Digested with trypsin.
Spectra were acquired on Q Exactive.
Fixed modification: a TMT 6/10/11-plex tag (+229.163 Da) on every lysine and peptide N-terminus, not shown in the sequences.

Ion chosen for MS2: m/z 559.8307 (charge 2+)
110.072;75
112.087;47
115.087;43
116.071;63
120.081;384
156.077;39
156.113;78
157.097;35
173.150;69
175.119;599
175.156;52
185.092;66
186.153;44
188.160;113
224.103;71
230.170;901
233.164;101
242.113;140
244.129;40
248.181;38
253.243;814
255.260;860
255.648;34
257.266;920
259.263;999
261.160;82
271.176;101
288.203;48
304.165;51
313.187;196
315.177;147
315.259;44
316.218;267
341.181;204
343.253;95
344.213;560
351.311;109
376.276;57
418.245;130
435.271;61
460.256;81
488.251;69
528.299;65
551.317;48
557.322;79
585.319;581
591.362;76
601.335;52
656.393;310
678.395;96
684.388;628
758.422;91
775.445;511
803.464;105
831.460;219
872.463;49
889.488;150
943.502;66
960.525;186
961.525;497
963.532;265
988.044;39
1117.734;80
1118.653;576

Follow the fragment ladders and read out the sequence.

The precursor's neutral mass is 1117.647 Da, given m/z 559.8307 and charge 2+.

For the y series, read from the C-terminus and start from water plus a proton (19.018):
y1 175.119: +156.101 = R
y2 288.203: +113.084 = L/I
y3 435.271: +147.068 = F
y(n) 591.362: +156.091 = a mass that would fit R, or G + V
y(n) 678.395: +87.033 = S
y(n) 775.445: +97.050 = P
From the end of the y ladder to the whole peptide (MH+): 343.21 = N with the terminal +229.16

b series, read from the N-terminus, beginning at a proton (1.007):
b1 344.213: +343.206 = N with the terminal +229.16
b3 528.299: +184.086 = a mass that would fit P + S
b4 585.319: +57.020 = G
b5 684.388: +99.069 = V
b6 831.460: +147.072 = F
Delta mass, final b ion to full peptide (MH+ minus water): 269.18 = a mass that would fit L/I + R

The matching sequence is NPSGVFLR, which has a calculated mass of 1117.645 Da. Telling L from I takes more than these masses.

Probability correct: 99%
Peak assignments: y1 (175.119), y2 (288.203), y3 (435.271), y5 (591.362), y6 (678.395), y7 (775.445), b1 (344.213), b3 (528.299), b4 (585.319), b5 (684.388), b6 (831.460), y2-NH3 (271.176), y3-NH3 (418.245), y7-NH3 (758.422), a1 (316.218), a4 (557.322), a5 (656.393), a6 (803.464), prec-NH3++ (551.317), prec (1118.653), int(PSG-H2O) (224.103), int(PSG) (242.113), int(SGV) (244.129), int(GVF) (304.165), int(PSGV) (341.181), int(PSGVF) (488.251), int(PSGVFL) (601.335), Imm-R-NH3 (112.087), Imm-F (120.081), intact tag (230.170)